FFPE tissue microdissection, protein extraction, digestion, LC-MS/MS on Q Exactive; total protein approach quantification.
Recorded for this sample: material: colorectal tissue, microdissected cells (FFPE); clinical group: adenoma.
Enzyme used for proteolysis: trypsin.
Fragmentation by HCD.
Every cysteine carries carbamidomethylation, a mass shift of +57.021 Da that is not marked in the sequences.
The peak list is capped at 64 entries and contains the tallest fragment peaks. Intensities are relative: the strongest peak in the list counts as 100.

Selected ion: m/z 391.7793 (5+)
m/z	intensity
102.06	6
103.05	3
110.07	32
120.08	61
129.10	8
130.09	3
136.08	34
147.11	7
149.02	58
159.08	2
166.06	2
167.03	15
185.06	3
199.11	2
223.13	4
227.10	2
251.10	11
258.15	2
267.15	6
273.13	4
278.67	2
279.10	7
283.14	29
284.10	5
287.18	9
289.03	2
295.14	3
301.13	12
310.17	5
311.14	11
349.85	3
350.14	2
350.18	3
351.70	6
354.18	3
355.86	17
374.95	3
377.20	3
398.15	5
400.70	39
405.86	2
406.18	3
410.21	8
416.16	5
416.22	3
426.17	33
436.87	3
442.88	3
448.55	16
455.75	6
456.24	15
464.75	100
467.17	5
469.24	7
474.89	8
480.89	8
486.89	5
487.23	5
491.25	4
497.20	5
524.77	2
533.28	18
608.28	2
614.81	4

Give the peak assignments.
147.11 y1 | 287.18 y4^2 | 351.70 y5^2 | 464.75 y7^2 | 310.17 y7^3 | 533.28 y8^2 | 355.86 y8^3 | 614.81 y9^2 | 410.21 y9^3 | 448.55 y10^3 | 486.89 y11^3 | 311.14 b2 | 426.17 b3 | 497.20 b4 | 129.10 y1-H2O | 130.09 y1-NH3 | 278.67 y4-NH3^2 | 455.75 y7-H2O^2 | 456.24 y7-NH3^2 | 524.77 y8-NH3^2 | 283.14 a2 | 199.11 PE-CO internal | 227.10 PE internal | 251.10 YD-CO internal | 273.13 YH-CO internal | 279.10 YD internal | 301.13 YH internal | 350.14 YDA internal | 416.16 DYH internal | 102.06 imm. E | 110.07 imm. H | 120.08 imm. F | 136.08 imm. Y | 487.23 y11^3+i

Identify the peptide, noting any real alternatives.
FYDADDYHPEENRRK
Estimated confidence: 0.99
Alternative assignments: -

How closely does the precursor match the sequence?
Error -0.2 ppm vs. calculated m/z 391.7794.

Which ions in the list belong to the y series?
y1, y4, y5, y7, y8, y9, y10 and y11.

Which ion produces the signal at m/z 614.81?
m/z 614.81: y9^2, the last 9 residues (YHPEENRRK), charge 2+.